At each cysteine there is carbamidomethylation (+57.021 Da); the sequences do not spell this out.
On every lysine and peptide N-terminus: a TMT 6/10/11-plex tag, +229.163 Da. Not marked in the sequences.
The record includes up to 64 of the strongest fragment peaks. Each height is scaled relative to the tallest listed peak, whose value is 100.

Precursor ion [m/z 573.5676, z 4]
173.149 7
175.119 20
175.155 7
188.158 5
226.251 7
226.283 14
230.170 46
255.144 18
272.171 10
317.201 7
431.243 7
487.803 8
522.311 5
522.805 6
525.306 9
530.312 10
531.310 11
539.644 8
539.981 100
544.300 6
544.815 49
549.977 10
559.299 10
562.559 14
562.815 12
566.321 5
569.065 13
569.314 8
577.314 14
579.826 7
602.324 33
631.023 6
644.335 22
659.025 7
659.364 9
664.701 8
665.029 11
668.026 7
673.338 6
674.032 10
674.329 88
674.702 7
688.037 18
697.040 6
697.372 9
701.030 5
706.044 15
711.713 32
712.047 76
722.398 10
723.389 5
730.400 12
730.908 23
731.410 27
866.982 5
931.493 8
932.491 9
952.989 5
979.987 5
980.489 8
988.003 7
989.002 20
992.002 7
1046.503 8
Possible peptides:
1. SNQN(+0.98)GKDSKPSSTPR (0.98)
Modifications: deamidation on N4
Formula: C87[13C]12H166N25[15N]3O33
Calculated mass: 2290.2486 Da
Matched intensity: 50%
Annotated peaks: 175.12 y1; 272.17 y2; 644.34 y6; 539.98 y11³⁺; 866.98 y12²⁺; 659.03 y14³⁺; 317.20 b1; 431.24 b2; 559.30 b3; 674.33 b4; 544.82 b6²⁺; 602.32 b7²⁺; 549.98 b9³⁺; 674.03 b13³⁺; 255.14 y2-NH3; 531.31 a3; 569.07 prec-H2O⁴⁺; 569.31 prec-NH3⁴⁺; 530.31 internal-N(+0.98)GK; 230.17 tag ion; 659.36 y14³⁺ isotope

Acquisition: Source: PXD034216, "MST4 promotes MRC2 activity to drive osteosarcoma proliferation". Sample from Homo sapiens. Sample details: strain: SaOS-2; material: osteosarcoma cells; tmt mix: MST4 overexpression and empty vector control, three replicates each. Enzymatic digestion was performed using trypsin. Measured on Orbitrap Fusion (HCD).